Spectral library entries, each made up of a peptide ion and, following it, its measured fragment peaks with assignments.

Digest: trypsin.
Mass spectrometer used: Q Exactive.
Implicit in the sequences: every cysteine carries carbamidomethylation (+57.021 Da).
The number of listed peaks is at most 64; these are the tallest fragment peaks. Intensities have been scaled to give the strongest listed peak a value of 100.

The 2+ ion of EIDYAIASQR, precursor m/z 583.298
[923.460, 100.0] "y8"
[645.370, 97.5] "y6"
[574.332, 83.9] "y5"
[461.248, 80.3] "y4"
[215.140, 72.2] "a2"
[136.076, 69.3] "imm Y"
[808.433, 61.4] "y7"
[86.097, 44.3] "imm L/I"
[197.129, 31.0]
[340.151, 27.5] "b3-H2O"
[175.119, 20.8] "y1"
[390.211, 19.9] "y3"
[129.103, 19.2]
[225.124, 18.8] "b2-H2O"
[251.103, 15.7] "DY-CO internal"
[475.220, 14.2]
[503.215, 13.5] "b4-H2O"
[84.082, 11.0]
[279.098, 10.7] "DY internal"
[350.135, 10.3] "DYA internal"
[102.056, 9.6] "a1"
[571.295, 8.4]
[695.373, 8.2]
[373.184, 7.8] "y3-NH3"
[129.066, 7.5]
[358.161, 7.3] "b3"
[147.113, 7.3]
[84.045, 6.7] "imm E-H2O"
[110.072, 6.7]
[444.222, 6.5] "y4-NH3"
[88.040, 6.1] "imm D"
[243.134, 6.1] "b2"
[120.081, 5.6]
[574.252, 5.3] "b5-H2O"
[159.077, 5.3] "AS internal"
[463.221, 5.1] "IDYA internal"
[170.118, 5.0]
[136.062, 4.9]
[303.179, 4.9] "y2"
[905.449, 4.8] "y8-H2O"
[548.305, 4.8]
[235.109, 4.5] "YA internal"
[101.072, 4.4] "imm Q"
[158.093, 4.4] "y1-NH3"
[216.098, 4.0] "SQ internal"
[104.054, 4.0]
[187.145, 3.9]
[141.066, 3.8] "AS-H2O internal"
[187.072, 3.7]
[269.126, 3.7]
[185.129, 3.4] "AI internal"
[130.087, 3.4]
[112.087, 3.0] "imm R-NH3"
[157.134, 2.8] "AI-CO internal"
[396.188, 2.7]
[87.056, 2.6]
[312.155, 2.6]
[229.119, 2.6] "ID internal"
[557.309, 2.4] "y5-NH3"
[906.436, 2.3] "y8-NH3"
[534.254, 2.2]
[368.194, 2.2]
[417.247, 2.1]
[207.113, 2.1] "YA-CO internal"
Estimated confidence: 0.99

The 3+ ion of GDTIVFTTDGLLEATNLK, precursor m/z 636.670
[120.078, 100.0] "imm F"
[675.364, 70.2] "y6"
[546.320, 55.5] "y5"
[274.103, 50.8] "b3"
[136.076, 50.0]
[256.092, 48.7] "b3-H2O"
[788.447, 41.1] "y7"
[341.180, 36.5]
[201.122, 29.6]
[129.102, 29.3] "y1-H2O"
[374.238, 25.3] "y3"
[147.112, 24.2] "y1"
[369.175, 24.0] "b4-H2O"
[475.284, 22.8] "y4"
[130.086, 21.7] "y1-NH3"
[187.143, 21.1] "TI-CO internal"
[243.133, 16.4] "LE internal"
[727.359, 16.4]
[185.165, 16.3]
[260.197, 15.7] "y2"
[1860.145, 14.3]
[173.056, 13.6] "b2"
[215.139, 12.8] "TI internal"
[219.148, 12.3]
[571.269, 12.3]
[1389.323, 11.9]
[185.092, 11.5]
[176.107, 11.3]
[157.098, 11.2]
[1098.470, 11.1]
[221.128, 10.8]
[789.440, 10.4]
[247.146, 10.1]
[287.133, 9.7] "ATN internal"
[199.180, 9.5]
[216.097, 9.4] "TN internal"
[297.156, 9.4]
[693.327, 9.2]
[601.489, 9.1]
[615.620, 8.8]
[387.188, 8.8] "b4"
[312.158, 8.7]
[217.081, 8.6] "DT internal"
[229.117, 8.2]
[458.262, 8.2] "y4-NH3"
[167.019, 7.5]
[145.061, 7.4] "a2"
[143.118, 6.9]
[191.184, 6.7]
[127.050, 6.3]
[192.164, 6.1]
Estimated confidence: 0.99

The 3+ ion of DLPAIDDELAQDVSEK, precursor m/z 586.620
[201.123, 100.0] "a2"
[169.097, 46.6] "PA internal"
[776.375, 41.2] "y7"
[363.186, 38.4] "y3"
[141.102, 31.1] "PA-CO internal"
[397.209, 30.8] "b4"
[577.282, 27.0] "y5"
[136.076, 25.2]
[705.338, 23.8] "y6"
[641.272, 23.2] "PAIDDE internal"
[129.102, 23.2] "y1-H2O"
[147.112, 22.4] "y1"
[512.232, 18.8] "PAIDD internal"
[462.254, 15.4] "y4"
[120.081, 14.9]
[688.315, 14.6] "y6-NH3"
[282.180, 13.6] "LPA internal"
[229.117, 12.7] "b2"
[315.129, 11.8] "AQD internal"
[130.086, 11.3] "y1-NH3"
[442.321, 10.3]
[157.133, 9.6] "AI-CO internal"
[244.091, 9.6] "QD internal"
[258.144, 8.9] "y2-H2O"
[360.102, 8.4] "DDE internal"
[102.055, 7.9] "imm E"
[101.071, 7.8] "imm Q"
[200.103, 7.4] "AQ internal"
[187.108, 7.0] "VS internal"
[687.325, 6.0] "y6-H2O"
[183.112, 5.9]
[528.190, 5.3]
[613.279, 5.3]
[169.133, 5.2]
[185.127, 5.1] "AI internal"
[167.081, 5.0]
[466.227, 4.7]
[258.006, 4.5]
[217.135, 4.5]
[889.464, 4.4] "y8"
[134.992, 4.3]
[110.071, 4.2]
[623.259, 4.0]
[825.408, 3.9]
[413.167, 3.7]
[326.170, 3.6] "b3"
[217.080, 3.5] "SE internal"
[175.118, 3.5]
[156.101, 3.5]
[415.179, 3.4] "AIDD internal"
[473.186, 3.3] "IDDE internal"
[231.060, 3.3] "DD internal"
[726.362, 3.3]
[251.103, 3.2]
[395.158, 3.1]
[276.154, 3.1] "y2"
[344.171, 3.0] "y6-H2O^2"
[245.075, 3.0] "DE internal"
[254.186, 2.9]
[199.071, 2.9] "SE-H2O internal"
[136.989, 2.9]
[515.328, 2.9]
[433.149, 2.5]
[189.087, 2.5] "SE-CO internal"
Estimated confidence: 0.99

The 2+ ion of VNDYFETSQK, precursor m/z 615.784
[739.360, 100.0] "y6"
[136.075, 99.0] "imm Y"
[463.248, 90.9] "y4"
[362.203, 73.1] "y3"
[329.145, 67.2] "b3"
[120.081, 64.0] "imm F"
[129.102, 62.1] "y1-H2O"
[447.185, 59.8]
[169.097, 59.3]
[592.294, 56.5] "y5"
[214.118, 56.3] "b2"
[197.092, 53.0] "b2-NH3"
[258.144, 49.2] "y2-NH3"
[1017.450, 44.4] "y8"
[147.112, 44.1] "y1"
[230.077, 43.1] "ND internal"
[277.117, 39.8] "FE internal"
[101.071, 36.7] "imm Q"
[902.425, 35.4] "y7"
[187.144, 35.0]
[393.140, 35.0] "NDY internal"
[1131.483, 34.0] "y9"
[429.177, 30.6]
[251.102, 26.6] "DY-CO internal"
[257.160, 26.4] "y2-H2O"
[279.098, 24.8] "DY internal"
[127.086, 24.8]
[143.118, 24.5]
[130.086, 24.5] "y1-NH3"
[216.098, 23.8] "SQ internal"
[254.150, 23.3]
[312.118, 22.5] "b3-NH3"
[275.171, 21.7] "y2"
[186.123, 20.5] "a2"
[720.383, 19.8]
[574.282, 19.4] "y5-H2O"
[212.103, 19.4]
[348.118, 18.8]
[240.135, 17.7]
[311.137, 17.2] "b3-H2O"
[199.071, 17.0]
[230.113, 16.9]
[272.161, 16.7]
[175.119, 16.6]
[189.087, 15.6] "TS internal"
[171.112, 14.7]
[820.353, 14.7]
[283.144, 14.4]
[173.128, 13.0]
[360.154, 12.5] "FET-H2O internal"
[184.072, 11.7]
[442.531, 11.4]
[903.414, 10.7]
[848.441, 10.1]
[299.135, 9.9] "TSQ-H2O internal"
[426.165, 9.6] "DYF internal"
[440.180, 9.5] "YFE internal"
[202.082, 8.9] "ND-CO internal"
[317.146, 8.9] "TSQ internal"
[887.531, 8.6]
[831.414, 8.0]
[378.167, 8.0] "FET internal"
[183.149, 7.9]
[309.155, 7.4]
Estimated confidence: 0.99

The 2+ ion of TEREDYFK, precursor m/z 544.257
[631.266, 100.0] "b5"
[120.081, 77.1] "imm F"
[129.102, 48.5] "y1-H2O"
[130.086, 45.7] "y1-NH3"
[147.113, 40.3] "y1"
[794.329, 39.6] "b6"
[136.075, 27.1] "imm Y"
[913.399, 23.4]
[104.053, 9.5]
[294.180, 9.4] "y2"
[442.738, 8.3]
[110.071, 6.9]
[766.335, 6.6] "a6"
[383.672, 6.4]
[587.240, 5.8]
[203.101, 5.8] "a2"
[559.276, 4.9]
[433.511, 3.8]
[387.196, 3.7] "b3"
[442.790, 3.3]
[175.117, 3.3]
[370.169, 3.3] "b3-NH3"
[231.097, 3.0] "b2"
[316.142, 2.8]
[192.767, 2.8]
[130.300, 2.6]
[102.055, 2.6] "imm E"
[108.699, 2.5]
[199.179, 2.5]
Estimated confidence: 0.99

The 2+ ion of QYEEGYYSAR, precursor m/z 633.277
[716.336, 100.0] "y6"
[136.076, 95.2] "imm Y"
[247.108, 84.8]
[974.424, 70.3] "y8"
[246.123, 66.9]
[102.055, 51.1] "imm E"
[175.119, 46.3] "y1"
[845.379, 39.5] "y7"
[264.134, 34.5] "a2"
[496.251, 33.8] "y4"
[274.118, 24.1] "b2-H2O"
[333.188, 18.7] "y3"
[624.270, 15.7] "parent-H2O^2"
[275.103, 14.1] "b2-NH3"
[1137.473, 13.8]
[241.081, 12.3]
[316.164, 11.2] "y3-NH3"
[112.116, 10.0]
[202.086, 8.8]
[659.311, 8.7] "y5"
[112.087, 8.4] "imm R-NH3"
[229.127, 8.0] "y2-NH3"
[246.155, 7.2] "y2"
[129.103, 6.8]
[298.103, 6.3]
[187.072, 6.0] "EG internal"
[193.097, 6.0]
[358.194, 5.7]
[251.445, 5.2]
[158.092, 5.0] "y1-NH3"
[109.441, 5.0]
[101.072, 4.7] "a1"
[294.097, 4.6]
[162.525, 4.6]
[113.765, 4.4]
Estimated confidence: 0.99